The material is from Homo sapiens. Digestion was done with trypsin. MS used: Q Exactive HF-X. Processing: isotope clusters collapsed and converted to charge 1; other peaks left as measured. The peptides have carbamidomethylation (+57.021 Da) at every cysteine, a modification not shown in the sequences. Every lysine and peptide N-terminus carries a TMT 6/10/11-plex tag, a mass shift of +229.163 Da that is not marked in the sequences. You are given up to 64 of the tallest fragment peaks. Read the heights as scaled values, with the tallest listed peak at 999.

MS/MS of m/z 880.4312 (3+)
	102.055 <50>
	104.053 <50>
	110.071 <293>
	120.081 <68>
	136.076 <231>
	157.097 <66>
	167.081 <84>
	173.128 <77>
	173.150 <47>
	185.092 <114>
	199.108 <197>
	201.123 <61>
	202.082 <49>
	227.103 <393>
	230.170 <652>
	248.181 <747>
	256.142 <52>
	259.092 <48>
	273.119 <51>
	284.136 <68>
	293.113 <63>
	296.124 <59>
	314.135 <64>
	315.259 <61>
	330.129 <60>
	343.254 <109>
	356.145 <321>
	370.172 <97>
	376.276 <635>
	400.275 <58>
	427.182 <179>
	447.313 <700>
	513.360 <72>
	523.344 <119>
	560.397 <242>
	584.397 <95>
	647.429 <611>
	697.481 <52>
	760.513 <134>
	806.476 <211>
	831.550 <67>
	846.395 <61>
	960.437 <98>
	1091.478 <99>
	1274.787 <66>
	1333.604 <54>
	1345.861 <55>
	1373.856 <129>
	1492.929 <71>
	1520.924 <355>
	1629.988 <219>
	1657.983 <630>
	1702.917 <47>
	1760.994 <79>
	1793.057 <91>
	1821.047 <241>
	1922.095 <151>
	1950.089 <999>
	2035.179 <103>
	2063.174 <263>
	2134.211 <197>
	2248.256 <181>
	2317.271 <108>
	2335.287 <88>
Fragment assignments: {"230.17": "tag ion", "376.28": "y1", "806.48": "y4", "523.34": "y2", "1091.48": "b8", "960.44": "b7", "120.08": "F immonium", "846.40": "b6", "1333.60": "b10", "104.05": "M immonium", "102.06": "E immonium"}
Candidates, best first:
1) SGWNGDNMLEPSANMPWFK | fairly confident
PTMs: only the fixed ones; Calculated monoisotopic mass: 2638.2714 Da; Mass error: +0.1 ppm; Matched intensity: 18%; Bond coverage: 7 of 18; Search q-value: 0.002; Observed mass: 2638.272 Da; Cleavage: one end was not made by the enzyme